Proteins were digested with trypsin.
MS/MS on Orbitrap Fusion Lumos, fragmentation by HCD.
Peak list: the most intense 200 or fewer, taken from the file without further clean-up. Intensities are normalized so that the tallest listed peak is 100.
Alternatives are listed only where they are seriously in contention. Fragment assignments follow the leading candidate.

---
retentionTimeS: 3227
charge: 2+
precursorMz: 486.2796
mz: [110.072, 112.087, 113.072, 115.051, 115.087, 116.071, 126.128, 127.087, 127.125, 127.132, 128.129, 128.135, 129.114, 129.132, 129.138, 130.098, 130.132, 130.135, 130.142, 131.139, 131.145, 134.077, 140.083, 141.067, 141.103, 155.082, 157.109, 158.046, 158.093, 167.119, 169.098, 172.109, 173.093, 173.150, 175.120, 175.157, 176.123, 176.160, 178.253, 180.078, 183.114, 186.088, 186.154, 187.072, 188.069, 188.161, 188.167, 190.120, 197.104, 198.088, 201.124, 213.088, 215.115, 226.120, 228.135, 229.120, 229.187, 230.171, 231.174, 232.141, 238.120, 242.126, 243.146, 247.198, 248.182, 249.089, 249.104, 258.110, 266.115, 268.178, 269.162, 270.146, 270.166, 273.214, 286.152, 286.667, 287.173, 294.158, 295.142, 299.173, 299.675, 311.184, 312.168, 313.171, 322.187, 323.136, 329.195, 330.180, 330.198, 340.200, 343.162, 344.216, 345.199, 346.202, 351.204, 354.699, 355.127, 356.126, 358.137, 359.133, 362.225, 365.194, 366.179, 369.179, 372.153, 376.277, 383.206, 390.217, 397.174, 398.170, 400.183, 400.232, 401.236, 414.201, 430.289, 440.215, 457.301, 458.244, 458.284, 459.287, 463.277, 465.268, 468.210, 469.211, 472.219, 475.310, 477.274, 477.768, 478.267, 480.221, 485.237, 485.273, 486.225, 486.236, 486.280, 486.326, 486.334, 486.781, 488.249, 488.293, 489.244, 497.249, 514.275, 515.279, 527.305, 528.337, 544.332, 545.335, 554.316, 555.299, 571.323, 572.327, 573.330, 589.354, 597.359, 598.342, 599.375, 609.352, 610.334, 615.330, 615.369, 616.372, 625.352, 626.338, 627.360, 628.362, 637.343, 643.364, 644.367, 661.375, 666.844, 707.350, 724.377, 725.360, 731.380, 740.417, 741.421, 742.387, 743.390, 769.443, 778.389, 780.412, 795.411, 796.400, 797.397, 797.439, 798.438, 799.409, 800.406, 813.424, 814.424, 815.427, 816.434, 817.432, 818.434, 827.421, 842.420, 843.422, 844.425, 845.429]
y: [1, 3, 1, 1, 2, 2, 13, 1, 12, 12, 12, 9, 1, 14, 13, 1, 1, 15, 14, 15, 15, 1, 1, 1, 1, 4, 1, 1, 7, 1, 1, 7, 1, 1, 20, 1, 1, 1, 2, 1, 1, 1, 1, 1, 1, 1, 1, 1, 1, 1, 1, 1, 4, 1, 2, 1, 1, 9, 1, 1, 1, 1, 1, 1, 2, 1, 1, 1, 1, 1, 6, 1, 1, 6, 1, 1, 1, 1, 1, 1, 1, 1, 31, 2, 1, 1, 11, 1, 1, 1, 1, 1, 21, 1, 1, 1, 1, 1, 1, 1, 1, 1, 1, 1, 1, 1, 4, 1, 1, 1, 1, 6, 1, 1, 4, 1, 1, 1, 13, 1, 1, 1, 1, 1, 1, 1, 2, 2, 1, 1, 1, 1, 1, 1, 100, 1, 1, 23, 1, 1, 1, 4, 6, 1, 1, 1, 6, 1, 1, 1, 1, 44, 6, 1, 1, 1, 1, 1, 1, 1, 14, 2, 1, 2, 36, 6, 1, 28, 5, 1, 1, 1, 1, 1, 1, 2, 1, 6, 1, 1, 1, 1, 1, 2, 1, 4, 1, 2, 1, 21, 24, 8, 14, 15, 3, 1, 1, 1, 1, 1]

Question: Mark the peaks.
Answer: 112.09 is imm(R-NH3); 126.13 is tag reporter; 127.09 is internal PG-CO; 127.13 is tag reporter; 127.13 is tag reporter; 128.13 is tag reporter; 128.14 is tag reporter; 129.11 is imm(R); 129.13 is tag reporter; 129.14 is tag reporter; 130.13 is tag reporter; 130.14 is tag reporter; 130.14 is tag reporter; 131.14 is tag reporter; 131.15 is tag reporter; 141.10 is internal AP-CO; 155.08 is internal PG; 157.11 is y1-H2O; 158.09 is y1-NH3; 169.10 is internal AP; 175.12 is y1; 176.12 is y1 13C; 186.09 is internal NA; 215.12 is y2-NH3; 226.12 is internal APG; 228.14 is internal LN; 230.17 is intact tag; 231.17 is intact tag 13C; 232.14 is y2; 299.17 is internal LNA; 311.18 is y3-H2O; 312.17 is y3-NH3; 313.17 is y3-NH3 13C; 329.20 is y3; 330.20 is y3 13C; 345.20 is b1; 346.20 is b1 13C; 383.21 is y4-NH3; 400.23 is y4; 401.24 is y4 13C; 430.29 is a2; 458.28 is b2; 459.29 is b2 13C; 477.27 is parent-H2O++; 477.77 is parent-NH3++; 478.27 is parent-NH3++ 13C; 486.28 is parent++; 486.78 is parent++ 13C; 497.25 is y5-NH3; 514.28 is y5; 515.28 is y5 13C; 544.33 is a3; 545.34 is a3 13C; 554.32 is b3-H2O; 555.30 is b3-NH3; 572.33 is b3; 573.33 is b3 13C; 610.33 is y6-NH3; 615.37 is a4; 616.37 is a4 13C; 625.35 is b4-H2O; 626.34 is b4-NH3; 627.36 is y6; 628.36 is y6 13C; 643.36 is b4; 644.37 is b4 13C; 740.42 is b5; 741.42 is b5 13C; 769.44 is a6; 780.41 is b6-NH3; 797.44 is b6; 798.44 is b6 13C

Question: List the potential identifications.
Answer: (tmt)-DLNAPGR
Confidence: very strong, 99%
Other candidates: n/a

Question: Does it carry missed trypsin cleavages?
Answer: Missed sites: 0.

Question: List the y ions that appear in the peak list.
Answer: y1, y2, y3, y4, y5 and y6.

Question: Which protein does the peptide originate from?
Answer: Extracellular solute-binding protein family 3 (Dhaf_3796, B8FRQ2), residues 146 to 152.

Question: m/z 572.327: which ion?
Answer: It is b3 at m/z 572.327: the first 3 residues (DLN), charge 1+.